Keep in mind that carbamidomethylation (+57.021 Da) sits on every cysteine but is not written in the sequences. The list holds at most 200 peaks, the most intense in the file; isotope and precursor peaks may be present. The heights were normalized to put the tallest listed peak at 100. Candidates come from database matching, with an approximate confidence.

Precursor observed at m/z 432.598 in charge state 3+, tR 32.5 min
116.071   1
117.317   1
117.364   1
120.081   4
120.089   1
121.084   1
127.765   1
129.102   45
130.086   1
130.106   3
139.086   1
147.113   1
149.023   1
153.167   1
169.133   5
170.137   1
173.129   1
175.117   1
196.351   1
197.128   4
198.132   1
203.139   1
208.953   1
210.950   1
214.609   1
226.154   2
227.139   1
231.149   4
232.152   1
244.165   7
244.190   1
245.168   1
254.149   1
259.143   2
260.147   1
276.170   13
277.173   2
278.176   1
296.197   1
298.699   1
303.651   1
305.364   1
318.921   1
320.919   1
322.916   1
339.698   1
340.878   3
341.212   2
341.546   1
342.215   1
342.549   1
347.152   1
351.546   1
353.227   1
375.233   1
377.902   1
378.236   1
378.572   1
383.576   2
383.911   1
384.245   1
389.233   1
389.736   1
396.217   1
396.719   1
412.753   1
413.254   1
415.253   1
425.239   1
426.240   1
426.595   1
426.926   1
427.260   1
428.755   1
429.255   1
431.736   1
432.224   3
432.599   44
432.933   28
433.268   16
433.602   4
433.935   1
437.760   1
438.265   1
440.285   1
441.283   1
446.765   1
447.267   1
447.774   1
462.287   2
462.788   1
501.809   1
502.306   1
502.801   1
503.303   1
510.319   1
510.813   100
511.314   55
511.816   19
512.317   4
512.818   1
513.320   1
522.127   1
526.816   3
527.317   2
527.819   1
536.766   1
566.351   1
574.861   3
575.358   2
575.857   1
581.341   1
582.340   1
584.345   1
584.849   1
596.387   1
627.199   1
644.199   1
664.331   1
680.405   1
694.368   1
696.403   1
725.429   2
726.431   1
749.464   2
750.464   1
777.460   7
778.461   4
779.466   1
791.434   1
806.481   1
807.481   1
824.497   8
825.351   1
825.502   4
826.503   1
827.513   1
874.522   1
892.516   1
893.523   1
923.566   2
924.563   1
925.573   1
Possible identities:
  FKPVVQ[+0.9840]RPVPK, probability 0.99
Formula: C62H102N16O14; Calculated monoisotopic mass: 1294.7761 Da; Source protein: Protein cordon-bleu (COBL, O75128); Position in protein: 1095-1105; Order not shown by the fragments: P8-V9
Fragment annotation: 147.113 y1, 244.165 y2, 440.285 y4, 596.387 y5, 298.699 y5++, 725.429 y6, 824.497 y7, 412.753 y7++, 923.566 y8, 462.287 y8++, 510.813 y9++, 340.878 y9+++, 574.861 y10++, 383.576 y10+++, 276.170 b2, 428.755 b7++, 526.816 b9++, 129.102 y1-H2O, 130.086 y1-NH3, 226.154 y2-H2O, 227.139 y2-NH3, 566.351 y10-NH3++, 259.143 b2-NH3, 426.595 precursor-H2O+++, 426.926 precursor-NH3+++, 432.599 precursor+++, 169.133 PV-CO internal, 197.128 PV internal, 296.197 PVV internal, 353.227 RPV internal, 425.239 PVVQ[+0.9840] internal, 581.341 PVVQ[+0.9840]R internal, 120.081 F immonium, 121.084 F immonium iso1, 130.106 y1-H2O iso1, 170.137 PV-CO internal iso1, 198.132 PV internal iso1, 245.168 y2 iso1, 260.147 b2-NH3 iso1, 277.173 b2 iso1, 278.176 b2 iso2, 341.212 y9+++ iso1, 341.546 y9+++ iso2, 383.911 y10+++ iso1, 384.245 y10+++ iso2, 413.254 y7++ iso1, 426.240 PVVQ[+0.9840] internal iso1, 427.260 precursor-NH3+++ iso1, 429.255 b7++ iso1, 432.933 precursor+++ iso1, 433.268 precursor+++ iso2, 433.602 precursor+++ iso3, 462.788 y8++ iso1, 511.314 y9++ iso1, 511.816 y9++ iso2, 512.317 y9++ iso3, 527.317 b9++ iso1, 527.819 b9++ iso2, 575.358 y10++ iso1, 575.857 y10++ iso2, 582.340 PVVQ[+0.9840]R internal iso1, 726.431 y6 iso1, 825.502 y7 iso1, 826.503 y7 iso2, 827.513 y7 iso3, 924.563 y8 iso1, 925.573 y8 iso2

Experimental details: Sample source (organism): Homo sapiens. The proteins had been digested by trypsin. The data were collected using HCD fragmentation.